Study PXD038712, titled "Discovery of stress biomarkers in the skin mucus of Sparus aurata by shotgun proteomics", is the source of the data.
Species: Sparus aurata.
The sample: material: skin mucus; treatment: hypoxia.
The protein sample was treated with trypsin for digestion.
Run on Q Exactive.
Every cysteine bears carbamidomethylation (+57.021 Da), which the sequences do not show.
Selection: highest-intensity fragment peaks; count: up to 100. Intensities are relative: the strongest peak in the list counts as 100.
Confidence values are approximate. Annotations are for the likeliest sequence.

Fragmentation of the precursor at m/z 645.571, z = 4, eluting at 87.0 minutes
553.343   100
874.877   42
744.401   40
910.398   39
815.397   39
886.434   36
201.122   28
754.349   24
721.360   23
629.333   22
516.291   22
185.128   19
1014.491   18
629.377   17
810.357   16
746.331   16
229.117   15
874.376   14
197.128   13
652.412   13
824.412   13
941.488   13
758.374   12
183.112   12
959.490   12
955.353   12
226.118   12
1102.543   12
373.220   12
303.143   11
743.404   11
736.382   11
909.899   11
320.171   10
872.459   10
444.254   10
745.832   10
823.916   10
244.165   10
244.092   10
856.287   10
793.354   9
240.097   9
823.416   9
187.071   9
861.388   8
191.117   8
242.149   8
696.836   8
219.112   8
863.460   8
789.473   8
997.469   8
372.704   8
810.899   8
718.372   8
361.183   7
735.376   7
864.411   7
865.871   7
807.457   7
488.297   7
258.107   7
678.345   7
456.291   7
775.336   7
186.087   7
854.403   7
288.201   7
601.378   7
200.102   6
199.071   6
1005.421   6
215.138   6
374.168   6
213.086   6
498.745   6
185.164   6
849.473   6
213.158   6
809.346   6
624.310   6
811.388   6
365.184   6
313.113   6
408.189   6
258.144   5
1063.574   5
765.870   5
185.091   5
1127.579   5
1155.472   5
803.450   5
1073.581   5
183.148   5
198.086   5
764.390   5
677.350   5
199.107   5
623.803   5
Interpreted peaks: 288.201 y(2), 456.291 y(4), 553.343 y(5), 652.412 y(6), 789.473 y(7), 696.836 y(12)(2+), 754.349 y(13)(2+), 854.403 y(15)(2+), 320.171 b(2), 516.291 b(4), 629.377 b(5), 744.401 b(6), 372.704 b(6)(2+), 872.459 b(7), 959.490 b(8), 623.803 y(11)-NH3(2+), 745.832 y(13)-NH3(2+), 303.143 b(2)-NH3, 941.488 b(8)-H2O, 488.297 a(4), 601.378 a(5), 624.310 y(11)-NH3(2+) 13C, 746.331 y(13)-NH3(2+) 13C
Proposed peptide: YRPVIDQSLDEQDCAHVPPAIR, probability 99%
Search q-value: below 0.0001; Measured neutral mass: 2578.255 Da